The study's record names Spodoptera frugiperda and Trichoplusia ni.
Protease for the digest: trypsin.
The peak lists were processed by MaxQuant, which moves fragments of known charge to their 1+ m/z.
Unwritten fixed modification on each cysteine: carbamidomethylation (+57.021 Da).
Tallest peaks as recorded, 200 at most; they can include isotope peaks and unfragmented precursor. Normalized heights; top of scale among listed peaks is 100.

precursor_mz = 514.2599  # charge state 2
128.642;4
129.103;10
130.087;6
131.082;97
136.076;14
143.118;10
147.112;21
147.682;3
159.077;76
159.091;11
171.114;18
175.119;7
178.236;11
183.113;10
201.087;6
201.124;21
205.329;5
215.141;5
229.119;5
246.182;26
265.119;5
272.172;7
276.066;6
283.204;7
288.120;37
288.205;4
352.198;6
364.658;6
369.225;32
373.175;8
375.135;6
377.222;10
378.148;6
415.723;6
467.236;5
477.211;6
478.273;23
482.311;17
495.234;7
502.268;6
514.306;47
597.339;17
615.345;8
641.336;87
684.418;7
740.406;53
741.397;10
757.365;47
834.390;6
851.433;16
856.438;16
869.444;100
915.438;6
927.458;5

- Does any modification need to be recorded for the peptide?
  No modification to report.

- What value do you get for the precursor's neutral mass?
  Neutral mass: 1026.505 Da; formula: (m/z − 1.00728) × 2.

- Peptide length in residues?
  The peptide has 9 residues.

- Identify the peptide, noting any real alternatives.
  #1 SAEVYTMVK, 0.99

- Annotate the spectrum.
  - y1-H2O, 129.103
- y1-NH3, 130.087
- a2, 131.082
- Imm-Y, 136.076
- y1, 147.112
- b2, 159.077
- int(AE), 201.087
- int(EV-CO), 201.124
- int(EV), 229.119
- y2, 246.182
- int(YT), 265.119
- b3, 288.120
- y3, 377.222
- y4, 478.273
- y5, 641.336
- y6, 740.406
- y7-H2O, 851.433
- y7, 869.444